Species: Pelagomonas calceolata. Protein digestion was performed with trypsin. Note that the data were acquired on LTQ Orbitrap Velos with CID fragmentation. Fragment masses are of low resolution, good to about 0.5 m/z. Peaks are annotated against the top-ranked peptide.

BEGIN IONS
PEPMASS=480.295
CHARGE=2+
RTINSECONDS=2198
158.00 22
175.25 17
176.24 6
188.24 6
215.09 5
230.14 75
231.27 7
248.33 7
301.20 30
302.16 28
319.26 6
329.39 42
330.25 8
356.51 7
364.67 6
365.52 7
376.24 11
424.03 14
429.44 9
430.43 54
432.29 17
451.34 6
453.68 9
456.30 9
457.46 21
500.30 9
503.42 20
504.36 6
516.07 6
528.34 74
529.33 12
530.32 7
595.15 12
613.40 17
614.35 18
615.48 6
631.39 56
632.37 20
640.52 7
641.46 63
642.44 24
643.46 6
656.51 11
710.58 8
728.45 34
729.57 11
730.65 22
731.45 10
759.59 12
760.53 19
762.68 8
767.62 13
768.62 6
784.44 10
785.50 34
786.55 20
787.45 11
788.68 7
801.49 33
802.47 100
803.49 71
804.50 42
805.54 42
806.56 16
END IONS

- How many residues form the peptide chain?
  A total of 7 residues.

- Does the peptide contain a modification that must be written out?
  Yes. To report: a TMT 6/10/11-plex tag on the N-terminus.

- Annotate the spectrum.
  175.25 [y1 +R], 319.26 [y3 +SG], 432.29 [y4 +L], 503.42 [y5 +A], 631.39 [y6 +Q], 329.39 [b1 +(+229.16)-V], 457.46 [b2 +Q], 528.34 [b3 +A], 641.46 [b4 +L], 728.45 [b5 +S], 785.50 [b6 +G], 215.09 [y2-NH3], 613.40 [y6-H2O], 614.35 [y6-NH3], 429.44 [a2], 500.30 [a3], 301.20 [a1 or y3-H2O], 504.36 [y5 isotope], 529.33 [b3 isotope], 615.48 [y6-NH3 isotope], 632.37 [y6 isotope], 642.44 [b4 isotope], 729.57 [b5 isotope], 786.55 [b6 isotope]

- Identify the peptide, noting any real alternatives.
  (+229.16)-VQALSGR, probability 0.99

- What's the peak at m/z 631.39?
  Peak m/z 631.39 -> y6: the last 6 residues (QALSGR), charge 1+.

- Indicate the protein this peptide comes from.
  Acetyl-CoA carboxylase (PCAL00307_LOCUS13138, A0A7S4E9A5), residues 996 to 1002 (not unique: other genes encoding it, 1).